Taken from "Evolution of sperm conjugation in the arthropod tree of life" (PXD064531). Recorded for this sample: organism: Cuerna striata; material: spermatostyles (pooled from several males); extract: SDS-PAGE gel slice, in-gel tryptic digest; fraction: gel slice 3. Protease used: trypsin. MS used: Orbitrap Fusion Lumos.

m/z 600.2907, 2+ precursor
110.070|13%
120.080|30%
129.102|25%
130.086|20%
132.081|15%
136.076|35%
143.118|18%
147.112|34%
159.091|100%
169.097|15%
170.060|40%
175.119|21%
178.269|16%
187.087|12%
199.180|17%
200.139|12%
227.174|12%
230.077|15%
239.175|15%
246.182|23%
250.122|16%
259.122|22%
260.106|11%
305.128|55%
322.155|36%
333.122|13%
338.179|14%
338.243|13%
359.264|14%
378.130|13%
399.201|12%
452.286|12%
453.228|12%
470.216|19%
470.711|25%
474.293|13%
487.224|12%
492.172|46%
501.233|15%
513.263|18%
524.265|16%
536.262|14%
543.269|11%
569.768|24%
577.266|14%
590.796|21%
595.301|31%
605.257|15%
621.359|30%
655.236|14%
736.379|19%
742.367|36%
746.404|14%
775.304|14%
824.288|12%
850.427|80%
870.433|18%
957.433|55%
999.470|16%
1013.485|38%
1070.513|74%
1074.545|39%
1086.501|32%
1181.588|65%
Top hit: WYNDFDIVK
Chance of being right: 0.99
Other possibilities: -
Mods: none
Calculated mass: 1198.5659 Da
Precursor error: +0.8 ppm
Share of listed intensity explained: 36%
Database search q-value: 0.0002
Protein: PLAT domain-containing protein (g.19233, A0A1B6GEY0)
Neutral mass: 1198.567 Da
Order taken from the database: none
Interpreted peaks: 147.11 [y1]; 246.18 [y2]; 359.26 [y3]; 474.29 [y4]; 621.36 [y5]; 736.38 [y6]; 850.43 [y7]; 1013.49 [y8]; 129.10 [y1-H2O]; 130.09 [y1-NH3]; 824.29 [b6-NH3]; 322.16 [a2]; 378.13 [internal-DFD]; 492.17 [internal-NDFD]; 120.08 [immonium F]; 136.08 [immonium Y]; 159.09 [immonium W]